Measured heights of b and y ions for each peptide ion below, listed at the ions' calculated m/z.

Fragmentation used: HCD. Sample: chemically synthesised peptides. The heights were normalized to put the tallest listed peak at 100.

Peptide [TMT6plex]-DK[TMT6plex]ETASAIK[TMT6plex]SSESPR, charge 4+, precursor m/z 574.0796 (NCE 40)
<pre>
175.119; 81.0 y1
272.172; 36.0 y2
345.197; 65.0 b1
351.731; 22.0 b2++
359.204; 90.0 y3
416.252; 58.0 b3++
466.776; 38.0 b4++
502.295; 42.0 b5++
510.288; 24.0 y7++
544.669; 46.0 b9+++
545.811; 71.0 b6++
566.830; 46.0 y8++
575.278; 24.0 y5
581.329; 70.0 b7++
602.348; 19.0 y9++
602.691; 39.0 b11+++
637.871; 25.0 b8++
645.705; 100.0 b12+++
645.864; 27.0 y10++
650.374; 48.0 y14+++
662.310; 43.0 y6
674.716; 44.0 b13+++
681.383; 31.0 y11++
707.067; 75.0 b14+++
731.907; 35.0 y12++
796.428; 12.0 y13++
831.498; 6.0 b3
1019.568; 10.0 y7
1090.615; 6.0 b6
1161.652; 6.0 b7
</pre>

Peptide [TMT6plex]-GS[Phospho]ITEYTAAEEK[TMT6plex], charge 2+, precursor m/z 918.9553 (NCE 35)
<pre>
287.192; 33.0 b1
376.276; 100.0 y1
454.190; 12.0 b2
505.318; 52.0 y2
634.361; 31.0 y3
705.398; 35.0 y4
776.435; 35.0 y5
797.364; 8.0 b5
877.483; 35.0 y6
1040.546; 38.0 y7
1169.589; 15.0 y8
1270.636; 16.0 y9
1383.720; 12.0 y10
</pre>

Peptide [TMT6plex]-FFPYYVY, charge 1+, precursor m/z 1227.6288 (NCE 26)
<pre>
377.239; 29.0 b1
524.307; 100.0 b2
621.360; 6.0 b3
704.329; 12.0 y5
784.423; 35.0 b4
851.397; 17.0 y6
947.486; 82.0 b5
1046.555; 86.0 b6
</pre>

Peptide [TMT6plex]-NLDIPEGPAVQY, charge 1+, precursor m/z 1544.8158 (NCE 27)
<pre>
310.140; 1.0 y2
344.213; 4.0 b1
457.297; 5.0 b2
572.324; 54.0 b3
577.298; 4.0 y5
634.320; 7.0 y6
685.408; 95.0 b4
782.461; 6.0 b5
860.415; 100.0 y8
911.504; 42.0 b6
968.525; 25.0 b7
973.499; 13.0 y9
1065.578; 1.0 b8
1136.615; 17.0 b9
1201.610; 1.0 y11
1235.683; 44.0 b10
1363.742; 32.0 b11
</pre>

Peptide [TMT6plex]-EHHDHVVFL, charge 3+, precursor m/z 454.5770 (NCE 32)
<pre>
132.102; 10.0 y1
279.170; 17.0 y2
359.213; 2.0 b1
374.682; 7.0 b4++
443.212; 100.0 b5++
492.746; 50.0 b6++
496.272; 6.0 b2
542.280; 18.0 b7++
633.331; 4.0 b3
748.358; 12.0 b4
885.417; 1.0 b5
</pre>

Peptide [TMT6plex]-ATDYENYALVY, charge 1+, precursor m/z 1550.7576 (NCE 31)
<pre>
301.207; 9.0 b1
402.255; 6.0 b2
517.282; 57.0 b3
680.345; 18.0 b4
809.388; 38.0 b5
923.431; 65.0 b6
1086.494; 72.0 b7
1157.531; 100.0 b8
1270.615; 58.0 b9
1369.684; 21.0 b10
</pre>

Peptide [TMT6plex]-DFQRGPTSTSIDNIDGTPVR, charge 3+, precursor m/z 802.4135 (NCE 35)
<pre>
175.119; 39.0 y1
345.197; 23.0 b1
371.240; 14.0 y3
388.716; 10.0 b4++
417.227; 3.0 b5++
465.753; 1.0 b6++
472.288; 2.0 y4
492.266; 7.0 b2
516.277; 3.0 b7++
529.309; 100.0 y5
559.793; 5.0 b8++
610.317; 7.0 b9++
620.324; 14.0 b3
644.336; 15.0 y6
653.833; 18.0 b10++
710.375; 6.0 b11++
757.420; 6.0 y7
767.889; 51.0 b12++
776.425; 3.0 b4
815.408; 2.0 y16++
824.910; 26.0 b13++
871.463; 26.0 y8
881.452; 4.0 b14++
938.966; 23.0 b15++
967.476; 5.0 b16++
986.490; 12.0 y9
1018.000; 2.0 b17++
1031.022; 8.0 y19++
1066.526; 2.0 b18++
1099.574; 3.0 y10
1116.061; 3.0 b19++
1118.579; 2.0 b8
1186.606; 5.0 y11
1287.654; 2.0 y12
1306.659; 2.0 b10
1374.686; 2.0 y13
1629.808; 2.0 y16
</pre>

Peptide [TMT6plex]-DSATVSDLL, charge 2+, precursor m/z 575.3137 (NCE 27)
<pre>
132.102; 5.0 y1
245.186; 12.0 y2
503.266; 6.0 b3
604.314; 32.0 b4
703.382; 20.0 b5
790.414; 9.0 b6
905.441; 100.0 b7
1018.525; 8.0 b8
</pre>

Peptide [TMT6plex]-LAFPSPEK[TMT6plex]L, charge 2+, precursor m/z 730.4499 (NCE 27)
<pre>
343.254; 37.0 b1
414.291; 49.0 b2
450.274; 2.0 y6++
489.360; 14.0 y2
523.808; 3.0 y7++
561.360; 100.0 b3
658.413; 3.0 b4
664.903; 31.0 b8++
715.455; 21.0 y4
745.445; 11.0 b5
802.487; 7.0 y5
899.540; 82.0 y6
971.540; 5.0 b7
1046.608; 19.0 y7
1117.646; 20.0 y8
</pre>

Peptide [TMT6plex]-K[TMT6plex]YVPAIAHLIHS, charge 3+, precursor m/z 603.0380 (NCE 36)
<pre>
243.109; 39.0 y2
294.218; 4.0 b1++
356.193; 6.0 y3
375.749; 16.0 b2++
425.284; 26.0 b3++
469.277; 2.0 y4
473.810; 1.0 b4++
509.328; 18.0 b5++
565.871; 31.0 b6++
587.428; 3.0 b1
601.389; 100.0 b7++
606.336; 2.0 y5
669.919; 33.0 b8++
677.373; 1.0 y6
726.461; 9.0 b9++
750.491; 3.0 b2
783.003; 3.0 b10++
849.560; 7.0 b3
958.547; 3.0 y9
1017.650; 2.0 b5
1130.734; 3.0 b6
1201.771; 16.0 b7
</pre>